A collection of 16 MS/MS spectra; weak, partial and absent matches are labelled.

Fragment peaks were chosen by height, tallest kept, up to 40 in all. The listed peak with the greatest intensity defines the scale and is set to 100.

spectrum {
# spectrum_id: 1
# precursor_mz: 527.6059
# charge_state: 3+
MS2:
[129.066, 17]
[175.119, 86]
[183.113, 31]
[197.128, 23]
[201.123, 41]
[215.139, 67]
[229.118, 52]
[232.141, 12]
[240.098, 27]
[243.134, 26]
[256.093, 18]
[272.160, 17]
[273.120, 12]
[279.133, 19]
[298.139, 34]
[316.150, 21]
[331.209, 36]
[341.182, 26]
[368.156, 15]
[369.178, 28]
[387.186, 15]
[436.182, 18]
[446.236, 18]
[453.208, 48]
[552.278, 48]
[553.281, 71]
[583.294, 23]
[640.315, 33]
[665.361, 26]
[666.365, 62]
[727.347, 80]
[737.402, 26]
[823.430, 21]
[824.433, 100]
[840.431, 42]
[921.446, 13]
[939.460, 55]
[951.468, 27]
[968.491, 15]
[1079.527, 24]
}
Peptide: ELIEQQLSGHDVGR
Estimated confidence: 99%
Alternative assignments: nothing close
Fragment assignments: 175.119 -> y1, 232.141 -> y2, 331.209 -> y3, 446.236 -> y4, 583.294 -> y5, 640.315 -> y6, 727.347 -> y7, 840.431 -> y8, 968.491 -> y9, 243.134 -> b2, 951.468 -> y9-NH3, 1079.527 -> y10-NH3, 215.139 -> a2

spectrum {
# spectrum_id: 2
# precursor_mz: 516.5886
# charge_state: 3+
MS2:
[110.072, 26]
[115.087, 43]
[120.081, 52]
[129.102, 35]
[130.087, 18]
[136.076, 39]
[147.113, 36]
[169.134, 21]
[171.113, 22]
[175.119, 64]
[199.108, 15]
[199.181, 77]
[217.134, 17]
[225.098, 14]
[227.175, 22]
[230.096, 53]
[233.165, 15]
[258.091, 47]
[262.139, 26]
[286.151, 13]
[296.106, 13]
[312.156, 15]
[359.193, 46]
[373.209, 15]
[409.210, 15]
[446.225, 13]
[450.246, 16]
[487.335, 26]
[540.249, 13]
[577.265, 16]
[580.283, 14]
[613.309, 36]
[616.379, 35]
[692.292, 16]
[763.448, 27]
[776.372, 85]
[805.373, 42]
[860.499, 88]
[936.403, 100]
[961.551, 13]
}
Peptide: IQSHNVTLDMFDK
Estimated confidence: 90%
Alternative assignments: nothing close
Fragment assignments: 147.113 -> y1, 262.139 -> y2, 409.210 -> y3, 540.249 -> y4, 580.283 -> b5, 129.102 -> y1-H2O, 130.087 -> y1-NH3, 312.156 -> b3-NH3, 110.072 -> H immonium, 120.081 -> F immonium

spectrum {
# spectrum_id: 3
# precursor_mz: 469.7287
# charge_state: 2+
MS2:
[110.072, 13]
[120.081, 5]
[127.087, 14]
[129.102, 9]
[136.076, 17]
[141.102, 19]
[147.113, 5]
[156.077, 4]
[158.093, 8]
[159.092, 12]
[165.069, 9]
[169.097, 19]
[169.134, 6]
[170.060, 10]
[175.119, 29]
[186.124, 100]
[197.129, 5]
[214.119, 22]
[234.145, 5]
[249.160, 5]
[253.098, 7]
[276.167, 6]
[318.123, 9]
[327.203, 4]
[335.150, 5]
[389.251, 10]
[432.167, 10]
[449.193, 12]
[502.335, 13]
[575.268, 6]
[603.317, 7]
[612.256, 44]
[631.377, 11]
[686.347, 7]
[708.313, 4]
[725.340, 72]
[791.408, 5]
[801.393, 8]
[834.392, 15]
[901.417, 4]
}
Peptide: NVLYNC[Carbamidomethyl]R
Estimated confidence: 98%
Alternative assignments: nothing close
Fragment assignments: 175.119 -> y1, 335.150 -> y2, 449.193 -> y3, 612.256 -> y4, 725.340 -> y5, 214.119 -> b2, 327.203 -> b3, 158.093 -> y1-NH3, 318.123 -> y2-NH3, 432.167 -> y3-NH3, 708.313 -> y5-NH3, 186.124 -> a2, 136.076 -> Y immonium

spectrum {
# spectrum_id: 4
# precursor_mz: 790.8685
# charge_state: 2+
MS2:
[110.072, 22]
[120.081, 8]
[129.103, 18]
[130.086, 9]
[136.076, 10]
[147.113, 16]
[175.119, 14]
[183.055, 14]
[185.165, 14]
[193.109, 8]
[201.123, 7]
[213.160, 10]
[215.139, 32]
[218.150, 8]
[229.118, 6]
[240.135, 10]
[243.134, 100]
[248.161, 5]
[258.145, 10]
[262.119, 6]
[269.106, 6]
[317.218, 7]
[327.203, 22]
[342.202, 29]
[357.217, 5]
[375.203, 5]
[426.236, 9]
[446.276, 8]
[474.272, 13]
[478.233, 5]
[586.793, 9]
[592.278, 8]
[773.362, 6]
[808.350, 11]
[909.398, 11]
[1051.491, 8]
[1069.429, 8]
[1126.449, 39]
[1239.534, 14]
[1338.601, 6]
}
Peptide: IEVLGC[Carbamidomethyl]TSENMEAK
Estimated confidence: 99%
Alternative assignments: nothing close
Fragment assignments: 147.113 -> y1, 218.150 -> y2, 478.233 -> y4, 592.278 -> y5, 808.350 -> y7, 909.398 -> y8, 1069.429 -> y9, 1126.449 -> y10, 1239.534 -> y11, 1338.601 -> y12, 243.134 -> b2, 342.202 -> b3, 129.103 -> y1-H2O, 130.086 -> y1-NH3, 201.123 -> y2-NH3, 215.139 -> a2, 185.165 -> internal VL-CO, 213.160 -> internal VL, 229.118 -> internal EV

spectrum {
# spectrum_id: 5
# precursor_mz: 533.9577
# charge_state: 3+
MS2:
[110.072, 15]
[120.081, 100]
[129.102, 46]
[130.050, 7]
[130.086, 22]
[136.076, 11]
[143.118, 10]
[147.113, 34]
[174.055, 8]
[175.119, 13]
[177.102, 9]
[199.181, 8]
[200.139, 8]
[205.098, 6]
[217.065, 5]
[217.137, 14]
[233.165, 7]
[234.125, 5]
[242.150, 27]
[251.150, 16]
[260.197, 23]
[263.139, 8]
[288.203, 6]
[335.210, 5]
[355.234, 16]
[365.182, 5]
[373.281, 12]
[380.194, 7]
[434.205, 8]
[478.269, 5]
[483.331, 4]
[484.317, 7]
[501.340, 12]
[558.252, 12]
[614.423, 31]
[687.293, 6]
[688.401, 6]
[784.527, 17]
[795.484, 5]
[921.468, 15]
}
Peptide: AKENDEEGLLQILK
Estimated confidence: 99%
Alternative assignments: nothing close
Fragment assignments: 147.113 -> y1, 260.197 -> y2, 373.281 -> y3, 501.340 -> y4, 614.423 -> y5, 784.527 -> y7, 200.139 -> b2, 558.252 -> b5, 687.293 -> b6, 129.102 -> y1-H2O, 130.086 -> y1-NH3, 483.331 -> y4-H2O, 484.317 -> y4-NH3, 355.234 -> internal LLQ

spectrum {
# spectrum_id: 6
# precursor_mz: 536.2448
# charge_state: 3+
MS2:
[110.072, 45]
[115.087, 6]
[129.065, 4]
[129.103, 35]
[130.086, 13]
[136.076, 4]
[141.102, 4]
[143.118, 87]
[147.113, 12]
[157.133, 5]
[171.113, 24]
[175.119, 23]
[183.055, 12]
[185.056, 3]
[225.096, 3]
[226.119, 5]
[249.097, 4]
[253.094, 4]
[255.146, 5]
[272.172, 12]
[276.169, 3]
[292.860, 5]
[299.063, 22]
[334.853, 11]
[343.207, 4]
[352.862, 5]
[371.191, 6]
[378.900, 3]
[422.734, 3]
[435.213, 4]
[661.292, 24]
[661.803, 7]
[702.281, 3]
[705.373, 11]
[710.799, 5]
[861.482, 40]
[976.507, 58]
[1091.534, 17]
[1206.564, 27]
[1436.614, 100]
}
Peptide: AVDDDDDRPQHAPR
Estimated confidence: 99%
Alternative assignments: nothing close
Fragment assignments: 175.119 -> y1, 272.172 -> y2, 343.207 -> y3, 705.373 -> y6, 861.482 -> y7, 976.507 -> y8, 1091.534 -> y9, 1206.564 -> y10, 661.292 -> y11²⁺, 1436.614 -> y12, 171.113 -> b2, 255.146 -> y2-NH3, 422.734 -> y7-NH3²⁺, 143.118 -> a2, 226.119 -> internal PQ, 110.072 -> H immonium

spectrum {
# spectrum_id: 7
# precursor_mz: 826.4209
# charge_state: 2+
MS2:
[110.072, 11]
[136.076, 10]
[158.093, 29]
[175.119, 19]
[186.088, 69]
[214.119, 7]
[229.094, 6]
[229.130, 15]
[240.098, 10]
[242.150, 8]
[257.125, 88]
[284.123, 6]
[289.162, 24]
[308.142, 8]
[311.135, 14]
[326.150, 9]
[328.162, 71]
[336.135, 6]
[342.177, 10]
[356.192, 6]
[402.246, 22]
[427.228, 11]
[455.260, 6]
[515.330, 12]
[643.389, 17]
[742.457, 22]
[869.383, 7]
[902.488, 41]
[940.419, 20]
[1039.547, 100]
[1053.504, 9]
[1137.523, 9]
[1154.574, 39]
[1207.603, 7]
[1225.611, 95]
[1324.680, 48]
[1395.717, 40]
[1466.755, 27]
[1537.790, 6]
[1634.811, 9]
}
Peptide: NAAAVADHC[Carbamidomethyl]VQILGGR
Estimated confidence: 99%
Alternative assignments: nothing close
Fragment assignments: 175.119 -> y1, 289.162 -> y3, 402.246 -> y4, 515.330 -> y5, 643.389 -> y6, 742.457 -> y7, 902.488 -> y8, 1039.547 -> y9, 1154.574 -> y10, 1225.611 -> y11, 1324.680 -> y12, 1395.717 -> y13, 1466.755 -> y14, 1537.790 -> y15, 186.088 -> b2, 257.125 -> b3, 328.162 -> b4, 427.228 -> b5, 1207.603 -> y11-H2O, 240.098 -> b3-NH3, 311.135 -> b4-NH3, 158.093 -> a2, 229.130 -> a3, 214.119 -> internal AAA, 242.150 -> internal QI, 110.072 -> H immonium

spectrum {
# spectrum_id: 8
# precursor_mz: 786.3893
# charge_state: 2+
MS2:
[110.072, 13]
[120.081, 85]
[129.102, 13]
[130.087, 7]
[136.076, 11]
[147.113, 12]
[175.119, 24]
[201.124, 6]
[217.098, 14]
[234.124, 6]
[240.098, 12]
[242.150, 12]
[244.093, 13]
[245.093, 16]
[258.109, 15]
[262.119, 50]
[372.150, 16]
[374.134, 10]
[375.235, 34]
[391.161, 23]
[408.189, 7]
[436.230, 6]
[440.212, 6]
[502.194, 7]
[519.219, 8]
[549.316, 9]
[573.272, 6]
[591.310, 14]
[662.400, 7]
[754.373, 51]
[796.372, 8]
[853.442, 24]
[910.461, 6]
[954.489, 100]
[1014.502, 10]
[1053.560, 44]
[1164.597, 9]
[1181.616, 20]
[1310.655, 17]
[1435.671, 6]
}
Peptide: FNEQVTVYTDSIR
Estimated confidence: 99%
Alternative assignments: nothing close
Fragment assignments: 175.119 -> y1, 375.235 -> y3, 591.310 -> y5, 754.373 -> y6, 853.442 -> y7, 954.489 -> y8, 1053.560 -> y9, 1181.616 -> y10, 1310.655 -> y11, 262.119 -> b2, 391.161 -> b3, 519.219 -> b4, 1164.597 -> y10-NH3, 245.093 -> b2-NH3, 374.134 -> b3-NH3, 502.194 -> b4-NH3, 234.124 -> a2, 201.124 -> internal VT, 240.098 -> internal EQ-H2O, 244.093 -> internal NE, 258.109 -> internal EQ, 372.150 -> internal NEQ, 120.081 -> F immonium, 136.076 -> Y immonium

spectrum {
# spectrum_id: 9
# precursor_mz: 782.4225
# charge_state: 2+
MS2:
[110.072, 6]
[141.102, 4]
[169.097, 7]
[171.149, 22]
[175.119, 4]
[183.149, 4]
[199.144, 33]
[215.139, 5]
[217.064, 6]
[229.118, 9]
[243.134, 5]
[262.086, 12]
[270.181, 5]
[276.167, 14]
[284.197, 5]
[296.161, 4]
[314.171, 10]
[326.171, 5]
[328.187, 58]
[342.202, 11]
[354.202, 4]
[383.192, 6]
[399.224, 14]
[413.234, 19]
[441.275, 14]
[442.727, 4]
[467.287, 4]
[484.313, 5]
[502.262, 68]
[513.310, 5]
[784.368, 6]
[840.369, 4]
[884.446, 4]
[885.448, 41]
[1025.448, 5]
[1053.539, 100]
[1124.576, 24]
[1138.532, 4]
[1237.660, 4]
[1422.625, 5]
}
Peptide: VVEIAPAPGLDPETR
Estimated confidence: 99%
Alternative assignments: nothing close
Fragment assignments: 175.119 -> y1, 276.167 -> y2, 502.262 -> y4, 884.446 -> y8, 442.727 -> y8²⁺, 199.144 -> b2, 328.187 -> b3, 441.275 -> b4, 171.149 -> a2, 296.161 -> internal EIA-H2O, 314.171 -> internal EIA, 326.171 -> internal LDP, 342.202 -> internal VEI, 383.192 -> internal PGLD

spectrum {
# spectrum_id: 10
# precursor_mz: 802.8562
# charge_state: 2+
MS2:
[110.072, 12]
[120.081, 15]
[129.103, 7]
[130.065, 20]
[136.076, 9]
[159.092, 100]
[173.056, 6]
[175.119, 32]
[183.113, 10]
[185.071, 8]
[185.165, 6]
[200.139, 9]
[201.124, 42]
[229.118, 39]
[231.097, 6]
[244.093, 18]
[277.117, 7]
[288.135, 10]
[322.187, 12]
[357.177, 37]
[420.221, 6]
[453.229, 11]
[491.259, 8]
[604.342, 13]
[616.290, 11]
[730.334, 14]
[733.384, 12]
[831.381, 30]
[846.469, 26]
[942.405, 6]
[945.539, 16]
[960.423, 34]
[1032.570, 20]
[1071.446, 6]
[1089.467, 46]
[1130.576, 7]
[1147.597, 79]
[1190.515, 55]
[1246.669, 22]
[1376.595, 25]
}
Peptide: VEWTEETNYMFR
Estimated confidence: 99%
Alternative assignments: nothing close
Fragment assignments: 175.119 -> y1, 322.187 -> y2, 453.229 -> y3, 616.290 -> y4, 730.334 -> y5, 831.381 -> y6, 960.423 -> y7, 1089.467 -> y8, 1190.515 -> y9, 1376.595 -> y10, 229.118 -> b2, 942.405 -> y7-H2O, 201.124 -> a2, 231.097 -> internal TE, 288.135 -> internal WT, 120.081 -> F immonium, 136.076 -> Y immonium, 159.092 -> W immonium

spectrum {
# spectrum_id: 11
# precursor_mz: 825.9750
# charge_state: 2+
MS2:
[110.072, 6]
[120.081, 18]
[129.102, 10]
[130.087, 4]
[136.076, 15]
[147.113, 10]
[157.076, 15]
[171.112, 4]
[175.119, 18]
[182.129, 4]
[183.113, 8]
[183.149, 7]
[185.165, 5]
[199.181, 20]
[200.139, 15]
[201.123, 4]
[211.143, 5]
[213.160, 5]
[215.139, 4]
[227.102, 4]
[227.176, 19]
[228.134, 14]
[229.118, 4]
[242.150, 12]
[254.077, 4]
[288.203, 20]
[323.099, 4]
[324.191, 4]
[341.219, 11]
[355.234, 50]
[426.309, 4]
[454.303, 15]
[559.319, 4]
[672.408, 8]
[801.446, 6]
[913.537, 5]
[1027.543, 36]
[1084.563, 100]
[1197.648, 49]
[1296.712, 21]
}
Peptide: LLQVIGPEELAAELR
Estimated confidence: 99%
Alternative assignments: nothing close
Fragment assignments: 175.119 -> y1, 288.203 -> y2, 559.319 -> y5, 672.408 -> y6, 801.446 -> y7, 1027.543 -> y9, 1084.563 -> y10, 1197.648 -> y11, 1296.712 -> y12, 227.176 -> b2, 355.234 -> b3, 454.303 -> b4, 199.181 -> a2, 426.309 -> a4, 171.112 -> internal IG, 185.165 -> internal VI-CO, 200.139 -> internal QV-CO, 213.160 -> internal VI, 227.102 -> internal PE, 228.134 -> internal QV, 242.150 -> internal LQ, 341.219 -> internal LQV

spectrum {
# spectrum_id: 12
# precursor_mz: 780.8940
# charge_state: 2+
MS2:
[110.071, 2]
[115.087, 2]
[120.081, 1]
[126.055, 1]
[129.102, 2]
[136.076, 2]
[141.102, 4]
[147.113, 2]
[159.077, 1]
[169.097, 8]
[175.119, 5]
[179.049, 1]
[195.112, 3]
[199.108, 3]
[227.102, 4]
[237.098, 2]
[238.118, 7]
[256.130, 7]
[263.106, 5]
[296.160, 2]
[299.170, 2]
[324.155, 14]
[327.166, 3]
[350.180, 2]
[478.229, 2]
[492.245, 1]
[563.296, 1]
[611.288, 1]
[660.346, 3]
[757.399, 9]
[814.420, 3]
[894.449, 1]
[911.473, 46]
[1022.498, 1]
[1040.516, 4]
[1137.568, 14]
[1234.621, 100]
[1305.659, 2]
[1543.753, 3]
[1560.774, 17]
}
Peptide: ASPAPPEPGPPPQYR
Estimated confidence: 99%
Alternative assignments: nothing close
Fragment assignments: 175.119 -> y1, 563.296 -> y4, 660.346 -> y5, 757.399 -> y6, 814.420 -> y7, 911.473 -> y8, 1040.516 -> y9, 1137.568 -> y10, 1234.621 -> y11, 1305.659 -> y12, 159.077 -> b2, 256.130 -> b3, 327.166 -> b4, 894.449 -> y8-NH3, 1022.498 -> y9-H2O, 238.118 -> b3-H2O, 299.170 -> a4, 1560.774 -> precursor, 141.102 -> internal PA-CO, 169.097 -> internal PA, 195.112 -> internal PP, 199.108 -> internal PE-CO, 227.102 -> internal PE, 324.155 -> internal PPE, 478.229 -> internal PPEPG, 492.245 -> internal PAPPE, 136.076 -> Y immonium

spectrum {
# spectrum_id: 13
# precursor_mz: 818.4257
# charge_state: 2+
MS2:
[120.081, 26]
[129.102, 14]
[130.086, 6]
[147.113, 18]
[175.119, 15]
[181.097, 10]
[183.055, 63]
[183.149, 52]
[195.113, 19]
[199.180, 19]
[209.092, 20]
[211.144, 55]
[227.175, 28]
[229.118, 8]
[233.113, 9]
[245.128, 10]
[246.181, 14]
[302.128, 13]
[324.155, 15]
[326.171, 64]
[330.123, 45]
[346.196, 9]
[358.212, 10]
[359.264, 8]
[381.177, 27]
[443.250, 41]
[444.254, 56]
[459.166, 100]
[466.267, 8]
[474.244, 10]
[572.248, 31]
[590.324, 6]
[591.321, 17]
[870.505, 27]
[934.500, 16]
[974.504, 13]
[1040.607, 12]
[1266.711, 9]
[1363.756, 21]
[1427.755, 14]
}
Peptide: [Gln->pyro-Glu]-QPPPEGLGSLIEM[Oxidation]LR
Estimated confidence: 60%
Alternative assignments: nothing close
Fragment assignments: 175.119 -> y1, 934.500 -> y8, 1427.755 -> y13, 209.092 -> b2, 870.505 -> y8-CH4SO, 1040.607 -> y10-CH4SO, 1266.711 -> y12-CH4SO, 1363.756 -> y13-CH4SO, 181.097 -> a2

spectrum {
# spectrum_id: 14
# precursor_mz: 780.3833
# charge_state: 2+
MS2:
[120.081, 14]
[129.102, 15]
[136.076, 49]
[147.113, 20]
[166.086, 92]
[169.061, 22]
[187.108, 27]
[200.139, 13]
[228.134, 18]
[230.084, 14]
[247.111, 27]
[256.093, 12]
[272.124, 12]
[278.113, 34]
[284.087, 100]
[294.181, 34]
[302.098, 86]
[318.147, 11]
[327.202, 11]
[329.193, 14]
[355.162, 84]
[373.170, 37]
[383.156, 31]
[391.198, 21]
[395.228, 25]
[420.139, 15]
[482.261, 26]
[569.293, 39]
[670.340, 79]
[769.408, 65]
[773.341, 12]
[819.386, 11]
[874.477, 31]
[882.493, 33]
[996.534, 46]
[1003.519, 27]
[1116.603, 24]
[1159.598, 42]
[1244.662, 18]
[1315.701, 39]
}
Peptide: EGDVYNLVTSSTFK
Estimated confidence: 99%
Alternative assignments: nothing close
Fragment assignments: 147.113 -> y1, 294.181 -> y2, 395.228 -> y3, 482.261 -> y4, 569.293 -> y5, 670.340 -> y6, 769.408 -> y7, 882.493 -> y8, 996.534 -> y9, 1159.598 -> y10, 302.098 -> b3, 129.102 -> y1-H2O, 169.061 -> b2-H2O, 284.087 -> b3-H2O, 383.156 -> b4-H2O, 773.341 -> b7-H2O, 200.139 -> internal NL-CO, 228.134 -> internal NL, 272.124 -> internal GDV, 278.113 -> internal YN, 327.202 -> internal NLV, 391.198 -> internal YNL, 120.081 -> F immonium, 136.076 -> Y immonium

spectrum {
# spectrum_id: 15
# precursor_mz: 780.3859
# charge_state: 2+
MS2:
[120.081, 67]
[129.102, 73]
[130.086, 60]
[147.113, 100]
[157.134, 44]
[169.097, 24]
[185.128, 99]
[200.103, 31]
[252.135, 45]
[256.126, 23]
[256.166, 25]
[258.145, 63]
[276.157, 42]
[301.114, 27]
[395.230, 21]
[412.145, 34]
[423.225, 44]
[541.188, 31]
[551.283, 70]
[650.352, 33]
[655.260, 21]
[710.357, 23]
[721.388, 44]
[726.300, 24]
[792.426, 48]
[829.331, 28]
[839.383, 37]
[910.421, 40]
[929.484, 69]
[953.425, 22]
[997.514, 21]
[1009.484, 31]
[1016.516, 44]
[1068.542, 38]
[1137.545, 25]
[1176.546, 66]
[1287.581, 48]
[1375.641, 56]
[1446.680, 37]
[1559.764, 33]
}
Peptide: IAAQC[Carbamidomethyl]SHAAVGAFEK
Estimated confidence: 99%
Alternative assignments: nothing close
Fragment assignments: 147.113 -> y1, 276.157 -> y2, 423.225 -> y3, 551.283 -> y5, 650.352 -> y6, 721.388 -> y7, 792.426 -> y8, 929.484 -> y9, 1016.516 -> y10, 1176.546 -> y11, 1375.641 -> y13, 1446.680 -> y14, 185.128 -> b2, 256.166 -> b3, 839.383 -> b8, 910.421 -> b9, 1009.484 -> b10, 1137.545 -> b12, 129.102 -> y1-H2O, 130.086 -> y1-NH3, 258.145 -> y2-H2O, 1287.581 -> y12-NH3, 157.134 -> a2, 1559.764 -> precursor, 200.103 -> internal AQ, 120.081 -> F immonium

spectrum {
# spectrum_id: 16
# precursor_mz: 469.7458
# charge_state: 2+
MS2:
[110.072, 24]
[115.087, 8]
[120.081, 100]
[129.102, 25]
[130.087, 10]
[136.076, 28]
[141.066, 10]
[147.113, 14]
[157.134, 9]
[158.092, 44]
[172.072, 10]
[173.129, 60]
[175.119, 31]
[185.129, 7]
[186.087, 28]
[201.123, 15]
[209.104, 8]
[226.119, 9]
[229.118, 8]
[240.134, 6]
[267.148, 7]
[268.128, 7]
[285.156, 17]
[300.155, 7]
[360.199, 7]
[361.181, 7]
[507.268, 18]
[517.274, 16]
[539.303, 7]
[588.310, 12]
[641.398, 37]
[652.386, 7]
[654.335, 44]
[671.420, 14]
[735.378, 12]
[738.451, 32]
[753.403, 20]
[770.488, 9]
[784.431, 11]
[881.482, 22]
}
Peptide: NAVFFANR
Estimated confidence: 99%
Alternative assignments: nothing close
Fragment assignments: 175.119 -> y1, 360.199 -> y3, 507.268 -> y4, 654.335 -> y5, 753.403 -> y6, 186.087 -> b2, 285.156 -> b3, 267.148 -> b3-H2O, 268.128 -> b3-NH3, 158.092 -> a2, 120.081 -> F immonium

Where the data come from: Species listed for the study: Spodoptera frugiperda and Trichoplusia ni. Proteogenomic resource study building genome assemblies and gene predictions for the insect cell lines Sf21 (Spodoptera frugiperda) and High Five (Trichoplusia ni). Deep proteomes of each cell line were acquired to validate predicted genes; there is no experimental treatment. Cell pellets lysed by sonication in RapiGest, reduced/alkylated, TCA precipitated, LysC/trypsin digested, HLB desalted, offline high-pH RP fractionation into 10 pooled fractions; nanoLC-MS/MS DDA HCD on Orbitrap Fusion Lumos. Digest: trypsin. Fragment peaks have been charge-reduced to 1+ wherever their charge could be determined.